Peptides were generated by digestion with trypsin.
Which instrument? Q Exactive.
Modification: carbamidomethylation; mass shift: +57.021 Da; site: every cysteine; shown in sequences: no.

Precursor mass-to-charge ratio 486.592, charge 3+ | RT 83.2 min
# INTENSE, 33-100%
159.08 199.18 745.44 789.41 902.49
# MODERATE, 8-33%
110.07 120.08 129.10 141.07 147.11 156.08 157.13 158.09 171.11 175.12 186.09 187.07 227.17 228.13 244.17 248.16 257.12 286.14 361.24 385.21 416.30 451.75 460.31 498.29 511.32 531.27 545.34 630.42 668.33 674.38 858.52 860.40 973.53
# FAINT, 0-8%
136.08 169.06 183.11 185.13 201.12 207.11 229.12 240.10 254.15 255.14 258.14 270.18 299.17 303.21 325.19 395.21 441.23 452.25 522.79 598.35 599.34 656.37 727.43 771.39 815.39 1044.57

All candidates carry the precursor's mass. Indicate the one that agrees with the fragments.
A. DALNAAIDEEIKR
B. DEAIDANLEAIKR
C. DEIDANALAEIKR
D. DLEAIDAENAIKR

It's A: DALNAAIDEEIKR. Matched b and y ions stand at 13 for A, 3 for B, 4 for C and 4 for D.

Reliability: 0.99
What each peak is: 789.41 (y6); 159.08 (a2); 902.49 (y7); 674.38 (y5); 187.07 (b2); 175.12 (y1); 973.53 (y8); 158.09 (y1-NH3); 545.34 (y4); 257.12 (internal NAA); 451.75 (y7++); 416.30 (y3); 299.17 (internal ALN); 1044.57 (y9); 395.21 (y6++); 303.21 (y2); 656.37 (y5-H2O); 522.79 (y9++); 771.39 (y6-H2O); 169.06 (b2-H2O)